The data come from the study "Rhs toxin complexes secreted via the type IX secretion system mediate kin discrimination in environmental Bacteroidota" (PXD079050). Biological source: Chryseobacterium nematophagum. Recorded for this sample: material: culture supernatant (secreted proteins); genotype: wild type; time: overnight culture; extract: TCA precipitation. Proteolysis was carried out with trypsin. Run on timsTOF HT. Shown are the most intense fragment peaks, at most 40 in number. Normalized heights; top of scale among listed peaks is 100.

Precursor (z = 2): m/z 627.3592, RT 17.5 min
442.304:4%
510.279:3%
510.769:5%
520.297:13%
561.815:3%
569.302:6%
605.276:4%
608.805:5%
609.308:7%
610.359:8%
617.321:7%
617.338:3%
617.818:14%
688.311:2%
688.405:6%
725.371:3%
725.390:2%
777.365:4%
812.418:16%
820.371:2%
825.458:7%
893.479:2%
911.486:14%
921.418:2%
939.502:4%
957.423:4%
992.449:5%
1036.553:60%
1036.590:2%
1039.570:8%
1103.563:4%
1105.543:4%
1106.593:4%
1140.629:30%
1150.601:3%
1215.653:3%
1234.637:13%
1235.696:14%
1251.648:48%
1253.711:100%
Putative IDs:
1. ITKVSDKTAYK [almost certain]
PTMs: none; Elemental formula: C56H96N14O18; Calculated monoisotopic mass: 1252.7027 Da; Error: +0.9 ppm; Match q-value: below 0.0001; Species: Chryseobacterium nematophagum
Ions assigned: y5 at 610.359 | y6 +D at 725.390 | y7 +S at 812.418 | y8 +V at 911.486 | y9++ +K at 520.297 | y10 +T at 1140.629 | b4 at 442.304 | y8-H2O at 893.479 | y10-H2O++ at 561.815 | precursor at 1253.711